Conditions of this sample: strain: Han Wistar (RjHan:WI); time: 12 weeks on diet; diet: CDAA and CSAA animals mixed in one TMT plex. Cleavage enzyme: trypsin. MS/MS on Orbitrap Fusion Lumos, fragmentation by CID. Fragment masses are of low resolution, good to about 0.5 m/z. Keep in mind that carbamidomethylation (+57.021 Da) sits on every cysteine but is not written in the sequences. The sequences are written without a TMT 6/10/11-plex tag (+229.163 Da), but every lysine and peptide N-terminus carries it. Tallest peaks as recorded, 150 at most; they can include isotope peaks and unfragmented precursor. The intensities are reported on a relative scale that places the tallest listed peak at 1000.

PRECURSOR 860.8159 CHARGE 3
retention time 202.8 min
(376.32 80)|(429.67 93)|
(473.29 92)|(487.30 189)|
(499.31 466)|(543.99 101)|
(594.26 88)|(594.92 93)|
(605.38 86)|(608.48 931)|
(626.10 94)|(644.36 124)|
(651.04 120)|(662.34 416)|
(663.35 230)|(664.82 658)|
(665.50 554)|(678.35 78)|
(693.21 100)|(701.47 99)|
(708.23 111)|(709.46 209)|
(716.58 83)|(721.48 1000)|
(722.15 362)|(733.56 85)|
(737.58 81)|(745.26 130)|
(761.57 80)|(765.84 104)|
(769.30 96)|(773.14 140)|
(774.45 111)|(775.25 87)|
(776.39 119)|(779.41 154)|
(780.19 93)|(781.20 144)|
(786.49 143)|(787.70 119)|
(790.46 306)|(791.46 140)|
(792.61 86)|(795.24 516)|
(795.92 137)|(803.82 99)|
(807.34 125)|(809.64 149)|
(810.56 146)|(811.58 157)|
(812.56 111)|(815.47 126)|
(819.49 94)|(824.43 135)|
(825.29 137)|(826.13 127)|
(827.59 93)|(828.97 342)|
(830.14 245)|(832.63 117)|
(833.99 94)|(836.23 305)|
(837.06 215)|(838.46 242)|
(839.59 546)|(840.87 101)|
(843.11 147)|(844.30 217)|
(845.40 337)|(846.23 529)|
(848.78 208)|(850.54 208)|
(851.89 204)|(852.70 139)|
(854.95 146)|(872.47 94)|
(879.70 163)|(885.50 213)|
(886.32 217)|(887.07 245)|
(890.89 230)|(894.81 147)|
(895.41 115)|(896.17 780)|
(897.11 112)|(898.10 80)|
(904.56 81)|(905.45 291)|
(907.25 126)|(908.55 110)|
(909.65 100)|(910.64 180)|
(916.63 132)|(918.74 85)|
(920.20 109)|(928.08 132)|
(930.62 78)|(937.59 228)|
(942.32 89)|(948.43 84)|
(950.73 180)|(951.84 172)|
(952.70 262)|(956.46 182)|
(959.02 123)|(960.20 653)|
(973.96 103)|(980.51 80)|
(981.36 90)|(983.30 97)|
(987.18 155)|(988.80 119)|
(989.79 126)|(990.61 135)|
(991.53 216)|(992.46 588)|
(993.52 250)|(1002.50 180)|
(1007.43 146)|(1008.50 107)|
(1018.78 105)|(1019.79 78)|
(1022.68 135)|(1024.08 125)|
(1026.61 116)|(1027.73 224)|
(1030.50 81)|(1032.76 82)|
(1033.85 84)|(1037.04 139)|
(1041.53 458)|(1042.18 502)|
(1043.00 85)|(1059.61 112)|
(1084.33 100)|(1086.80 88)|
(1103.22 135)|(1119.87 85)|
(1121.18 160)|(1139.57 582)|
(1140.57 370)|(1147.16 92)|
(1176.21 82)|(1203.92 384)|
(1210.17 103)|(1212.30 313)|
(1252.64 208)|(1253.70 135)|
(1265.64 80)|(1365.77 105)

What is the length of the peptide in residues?
18 residues.

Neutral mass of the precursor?
In daltons, 2579.426, from (m/z − 1.00728) × 3.

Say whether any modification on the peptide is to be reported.
No, none to report.

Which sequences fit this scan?
KEGLSLEILFSDQYPQVR, high, 99%

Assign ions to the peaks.
499.31 y4 | 608.48 b7^2+ | 644.36 y5-H2O | 662.34 y5 | 663.35 y5 iso1 | 716.58 b2 | 721.48 b9^2+ | 790.46 y6 | 791.46 y6 iso1 | 795.24 b10^2+ | 896.17 b12^2+ | 904.56 y15^2+ | 905.45 y7 | 960.20 b13^2+ | 992.46 y8 | 993.52 y8 iso1 | 1041.53 b14^2+ | 1086.80 b6 | 1139.57 y9 | 1140.57 y9 iso1 | 1203.92 b17^2+ | 1252.64 y10 | 1253.70 y10 iso1 | 1365.77 y11

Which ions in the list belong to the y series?
y4, y5, y6, y7, y8, y9, y10, y11 and y15.

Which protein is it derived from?
Lysoplasmalogenase TMEM86B (Tmem86b, A0ABK0LUH4), residues 5 to 22.

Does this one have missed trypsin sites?
The missed-cleavage count is 1, with no cut after K1.